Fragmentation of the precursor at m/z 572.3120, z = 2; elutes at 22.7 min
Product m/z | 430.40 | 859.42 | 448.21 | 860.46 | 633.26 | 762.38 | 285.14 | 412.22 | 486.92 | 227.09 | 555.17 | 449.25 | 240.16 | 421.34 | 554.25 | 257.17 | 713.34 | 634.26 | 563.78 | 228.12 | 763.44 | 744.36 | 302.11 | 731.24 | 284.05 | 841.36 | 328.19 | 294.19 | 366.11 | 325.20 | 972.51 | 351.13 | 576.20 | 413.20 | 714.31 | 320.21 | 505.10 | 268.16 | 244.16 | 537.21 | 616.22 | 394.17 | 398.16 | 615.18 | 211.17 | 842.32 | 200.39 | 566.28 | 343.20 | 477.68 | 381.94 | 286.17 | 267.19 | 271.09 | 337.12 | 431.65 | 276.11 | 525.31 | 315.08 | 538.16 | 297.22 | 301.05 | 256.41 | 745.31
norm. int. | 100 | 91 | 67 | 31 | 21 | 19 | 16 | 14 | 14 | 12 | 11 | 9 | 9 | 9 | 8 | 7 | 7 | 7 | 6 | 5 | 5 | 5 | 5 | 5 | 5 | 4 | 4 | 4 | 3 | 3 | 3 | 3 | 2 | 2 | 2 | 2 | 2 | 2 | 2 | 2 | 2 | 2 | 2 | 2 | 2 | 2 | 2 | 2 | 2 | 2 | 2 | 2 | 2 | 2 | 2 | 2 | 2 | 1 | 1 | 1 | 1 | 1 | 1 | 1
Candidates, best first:
  GNLPEGKPGFK, probability 99%
Theoretical neutral mass: 1142.6084 Da
Precursor error: +0.9 ppm
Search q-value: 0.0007
From protein: Putative efflux system component YknX (yknX, O31710)
Protein positions: 287-297
Species: Bacillus subtilis
Measured neutral mass: 1142.609 Da
Order not shown by the fragments: G1-N2, F10-K11
Identified fragments: 430.40 [y8++], 859.42 [y8], 448.21 [y4], 860.46 [y8 isotope], 633.26 [y6], 762.38 [y7], 285.14 [b3], 486.92 [y9++], 449.25 [y4 isotope], 421.34 [y8-H2O++], 257.17 [a3], 634.26 [y6 isotope], 763.44 [y7 isotope], 744.36 [y7-H2O], 841.36 [y8-H2O], 294.19 [y2], 972.51 [y9], 351.13 [y3], 576.20 [y5], 268.16 [b3-NH3], 842.32 [y8-H2O isotope]

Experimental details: Source species: Bacillus subtilis subsp. subtilis NCIB 3610 = ATCC 6051 = DSM 10. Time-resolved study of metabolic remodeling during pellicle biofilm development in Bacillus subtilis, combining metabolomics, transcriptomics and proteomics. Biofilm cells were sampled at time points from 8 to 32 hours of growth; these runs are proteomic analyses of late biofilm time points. Sample details: strain: NCIB 3610; material: pellicle biofilm cells; time: 28 h. The protein sample was treated with trypsin for digestion. Precursors were fragmented using HCD. Low-resolution MS/MS; allow 0.5 m/z on fragment masses.